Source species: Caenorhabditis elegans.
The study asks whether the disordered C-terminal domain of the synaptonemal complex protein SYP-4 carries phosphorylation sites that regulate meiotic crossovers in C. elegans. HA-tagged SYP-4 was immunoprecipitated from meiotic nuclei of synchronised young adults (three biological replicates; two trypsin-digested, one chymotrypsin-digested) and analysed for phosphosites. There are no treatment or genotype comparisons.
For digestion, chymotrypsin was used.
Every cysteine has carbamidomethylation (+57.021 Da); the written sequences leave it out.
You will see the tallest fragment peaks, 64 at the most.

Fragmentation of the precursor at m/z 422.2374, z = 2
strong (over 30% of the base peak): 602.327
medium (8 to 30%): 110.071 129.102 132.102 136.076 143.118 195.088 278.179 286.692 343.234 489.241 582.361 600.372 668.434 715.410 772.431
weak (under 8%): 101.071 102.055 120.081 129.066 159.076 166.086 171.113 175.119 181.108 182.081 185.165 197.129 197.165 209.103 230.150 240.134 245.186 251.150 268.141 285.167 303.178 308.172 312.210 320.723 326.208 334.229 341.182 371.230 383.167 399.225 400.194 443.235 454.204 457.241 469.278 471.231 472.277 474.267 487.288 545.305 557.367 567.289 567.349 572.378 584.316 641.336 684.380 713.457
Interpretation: AGLGARDAL (prob. 0.99)
Bonds covered: 7 of 8
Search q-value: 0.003
Protein: Aminomethyltransferase (gcst-1, Q22968)
Residues whose order the peaks leave open: R6-D7
Peak assignments:
- a2, 101.07
- b2, 129.07
- y1, 132.10
- GAR internal, 285.17
- GARD internal, 400.19
- y4-NH3, 457.24
- y4, 474.27
- y5, 545.31
- y6-H2O, 584.32
- y6, 602.33
- b7, 641.34
- y7, 715.41
- y8, 772.43